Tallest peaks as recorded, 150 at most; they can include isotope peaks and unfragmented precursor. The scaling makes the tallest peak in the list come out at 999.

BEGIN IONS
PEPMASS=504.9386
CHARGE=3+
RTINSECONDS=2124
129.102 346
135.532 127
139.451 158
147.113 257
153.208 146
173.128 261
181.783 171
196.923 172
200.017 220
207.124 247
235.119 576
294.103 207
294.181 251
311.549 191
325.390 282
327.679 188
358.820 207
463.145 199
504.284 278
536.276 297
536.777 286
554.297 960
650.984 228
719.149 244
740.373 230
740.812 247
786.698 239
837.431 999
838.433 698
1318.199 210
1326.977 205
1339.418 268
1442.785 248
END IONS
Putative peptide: AGTVIPHPWPYFK (99%)
Elemental formula: C76H105N17O16
Calculated monoisotopic mass: 1511.7925 Da
Precursor mass error: +1.0 ppm
Explained intensity: 44%
Cleavages seen: 6 of 12
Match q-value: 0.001
Neutral mass: 1511.794 Da
Assigned peaks:
147.113	y1
294.181	y2
554.297	y4
740.373	y5
837.431	y6
536.276	y8++
129.102	y1-H2O
536.777	y8++ isotope
838.433	y6 isotope

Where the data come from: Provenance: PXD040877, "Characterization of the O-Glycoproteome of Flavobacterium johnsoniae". Origin (species): Flavobacterium johnsoniae UW101. Sample conditions: strain: UW101; extract: SDS-PAGE gel bands, trypsin digest. Digestion of the proteins employed trypsin. Spectrometer: Orbitrap Fusion Lumos.